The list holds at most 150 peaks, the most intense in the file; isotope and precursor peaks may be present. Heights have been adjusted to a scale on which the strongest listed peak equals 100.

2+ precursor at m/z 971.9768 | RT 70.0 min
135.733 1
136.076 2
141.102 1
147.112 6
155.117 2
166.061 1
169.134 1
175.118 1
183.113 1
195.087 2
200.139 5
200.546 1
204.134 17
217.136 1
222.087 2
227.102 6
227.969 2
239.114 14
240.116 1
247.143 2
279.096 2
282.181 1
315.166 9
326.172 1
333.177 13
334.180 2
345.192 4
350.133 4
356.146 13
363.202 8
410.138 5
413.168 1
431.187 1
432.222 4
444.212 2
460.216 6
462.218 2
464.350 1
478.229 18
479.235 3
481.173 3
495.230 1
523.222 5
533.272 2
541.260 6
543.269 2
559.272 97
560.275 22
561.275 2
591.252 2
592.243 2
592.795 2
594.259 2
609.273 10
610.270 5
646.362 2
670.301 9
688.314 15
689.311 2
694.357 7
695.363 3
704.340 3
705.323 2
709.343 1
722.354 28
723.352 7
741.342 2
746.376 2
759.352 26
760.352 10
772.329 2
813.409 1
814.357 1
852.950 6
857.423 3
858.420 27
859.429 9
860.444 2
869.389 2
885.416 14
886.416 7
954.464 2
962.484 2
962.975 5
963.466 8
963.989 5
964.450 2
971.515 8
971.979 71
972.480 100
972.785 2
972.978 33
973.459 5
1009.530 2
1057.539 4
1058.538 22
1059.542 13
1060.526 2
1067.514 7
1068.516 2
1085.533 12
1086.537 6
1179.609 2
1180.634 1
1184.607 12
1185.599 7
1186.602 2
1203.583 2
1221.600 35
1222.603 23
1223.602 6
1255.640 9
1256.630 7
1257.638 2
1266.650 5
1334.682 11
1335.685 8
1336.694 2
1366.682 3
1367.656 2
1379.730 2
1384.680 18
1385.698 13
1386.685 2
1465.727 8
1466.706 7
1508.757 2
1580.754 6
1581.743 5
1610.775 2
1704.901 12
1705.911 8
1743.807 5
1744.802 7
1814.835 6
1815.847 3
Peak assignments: 147.112 y1+, 204.134 y2+, 333.177 y3+, 462.218 y4+, 559.272 y5+, 688.314 y6+, 759.352 y7+, 858.420 y8+, 1058.538 y10+, 1221.600 y11+, 1334.682 y12+, 1465.727 y13+, 1580.754 y14+, 1743.807 y15+, 1814.835 y16+, 200.139 b2+, 363.202 b3+, 478.229 b4+, 609.273 b5+, 722.354 b6+, 885.416 b7+, 1085.533 b9+, 543.269 b9++, 1184.607 b10+, 1255.640 b11+, 1384.680 b12+, 1610.775 b14+, 315.166 y3-H2O+, 444.212 y4-H2O+, 541.260 y5-H2O+, 670.301 y6-H2O+, 741.342 y7-H2O+, 1203.583 y11-H2O+, 183.113 b2-NH3+, 345.192 b3-H2O+, 460.216 b4-H2O+, 592.243 b5-NH3+, 704.340 b6-H2O+, 705.323 b6-NH3+, 1067.514 b9-H2O+, 1366.682 b12-H2O+, 1367.656 b12-NH3+, 694.357 a6+, 857.423 a7+, 1057.539 a9+, 962.975 precursor-H2O++, 963.466 precursor-NH3++, 971.979 precursor++, 227.102 int. EP, 279.096 int. YD, 350.133 int. AYD, 356.146 int. EPE, 410.138 int. YDM, 413.168 int. PEEG, 481.173 int. AYDM, 495.230 int. MIYS, 523.222 int. YDMI, 136.076 immonium Y, 334.180 y3+ isotope, 479.235 b4+ isotope, 560.275 y5+ isotope, 561.275 y5+ 2nd isotope, 610.270 b5+ isotope, 689.311 y6+ isotope, 695.363 a6+ isotope, 723.352 b6+ isotope, 760.352 y7+ isotope, 859.429 y8+ isotope, 886.416 b7+ isotope, 972.480 precursor++ isotope, 972.978 precursor++ 2nd isotope, 1059.542 y10+ isotope, 1068.516 b9-H2O+ isotope, 1086.537 b9+ isotope, 1222.603 y11+ isotope, 1223.602 y11+ 2nd isotope, 1335.685 y12+ isotope, 1336.694 y12+ 2nd isotope, 1744.802 y15+ isotope, 1815.847 y16+ isotope
Best candidate: KAYDMIYSIVAEPEEGK (prob. 0.99)
Molecular formula: C87H135N19O29S
Calculated mass: 1941.9394 Da
Error: -0.2 ppm
From protein: Polyribonucleotide nucleotidyltransferase (pnp, A1B5P9)
Residues: 611-627
Neutral mass: 1941.939 Da
Order not shown by the fragments: S8-I9

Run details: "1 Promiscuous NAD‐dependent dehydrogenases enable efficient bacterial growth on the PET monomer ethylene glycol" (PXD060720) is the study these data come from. Sample species: Paracoccus denitrificans SD1. Recorded for this sample: material: cells. Proteins were proteolysed with trypsin. The measurements used Orbitrap Exploris 480 as the mass spectrometer and HCD for fragmentation.